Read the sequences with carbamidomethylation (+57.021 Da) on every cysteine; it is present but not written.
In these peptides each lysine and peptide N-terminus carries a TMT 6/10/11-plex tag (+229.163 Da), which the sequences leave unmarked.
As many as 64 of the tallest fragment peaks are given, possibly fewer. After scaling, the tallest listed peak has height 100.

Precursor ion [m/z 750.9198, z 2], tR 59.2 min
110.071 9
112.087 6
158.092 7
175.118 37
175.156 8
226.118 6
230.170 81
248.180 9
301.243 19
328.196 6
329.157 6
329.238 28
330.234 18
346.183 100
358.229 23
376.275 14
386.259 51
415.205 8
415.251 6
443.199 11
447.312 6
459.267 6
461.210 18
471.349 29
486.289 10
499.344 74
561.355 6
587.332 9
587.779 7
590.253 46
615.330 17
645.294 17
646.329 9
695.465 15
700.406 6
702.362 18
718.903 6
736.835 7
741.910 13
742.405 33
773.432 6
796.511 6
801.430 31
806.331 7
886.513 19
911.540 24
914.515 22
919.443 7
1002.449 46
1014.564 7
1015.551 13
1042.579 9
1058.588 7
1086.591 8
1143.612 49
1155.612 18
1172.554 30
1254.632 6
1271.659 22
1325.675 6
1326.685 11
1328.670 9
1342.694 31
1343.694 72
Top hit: QGAESVLQNGLR
Match confidence: 0.99
Next best: -
Modifications: only the fixed ones; Calculated monoisotopic mass: 1499.8259 Da; Share of listed intensity explained: 36%; Cleavages seen: 9 of 11; Source protein: Solute carrier family 5 member 12 (SLC5A12, A0ABI7XJU8); Order not fixed by the main ion series: N9-L11
Identified fragments: imm R-17 = 112.087; y1-17 = 158.092; y1 = 175.118; whole tag = 230.170; y3-17 = 328.196; a1 = 330.234; b1 = 358.229; b2 = 415.251; y4 = 459.267; b3 = 486.289; y5 = 587.332; b4 = 615.330; y6 = 700.406; b5 = 702.362; parent-18(2+) = 741.910; parent-17(2+) = 742.405; a6 = 773.432; b6 = 801.430; y8 = 886.513; b7 = 914.515; y9 = 1015.551; b8 = 1042.579; y10 = 1086.591; y11 = 1143.612

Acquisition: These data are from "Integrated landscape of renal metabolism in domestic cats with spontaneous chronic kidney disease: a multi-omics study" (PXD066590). The sample material stems from Felis catus. The sample: material: kidney cortex. The digesting enzyme was trypsin. Note that the instrument was Orbitrap Fusion Lumos.